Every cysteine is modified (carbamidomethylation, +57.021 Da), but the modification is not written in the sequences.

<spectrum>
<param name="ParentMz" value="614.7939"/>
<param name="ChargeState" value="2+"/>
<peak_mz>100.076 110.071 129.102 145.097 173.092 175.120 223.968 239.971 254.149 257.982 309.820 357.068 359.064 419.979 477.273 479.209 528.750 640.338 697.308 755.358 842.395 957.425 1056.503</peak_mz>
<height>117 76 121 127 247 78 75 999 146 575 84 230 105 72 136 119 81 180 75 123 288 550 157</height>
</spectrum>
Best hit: ATVDSDYSSKR [99%]
Monoisotopic mass: 1227.5731 Da; Cleavage: one end was not made by the enzyme
Marked peaks:
- a2, 145.097
- b2, 173.092
- y1, 175.120
- b3-H2O, 254.149
- y4, 477.273
- y8^2+, 479.209
- y9^2+, 528.750
- y5, 640.338
- y6, 755.358
- y7, 842.395
- y8, 957.425
- y9, 1056.503

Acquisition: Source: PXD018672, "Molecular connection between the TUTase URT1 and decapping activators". The sample was obtained from Arabidopsis thaliana. Enzyme used for proteolysis: trypsin.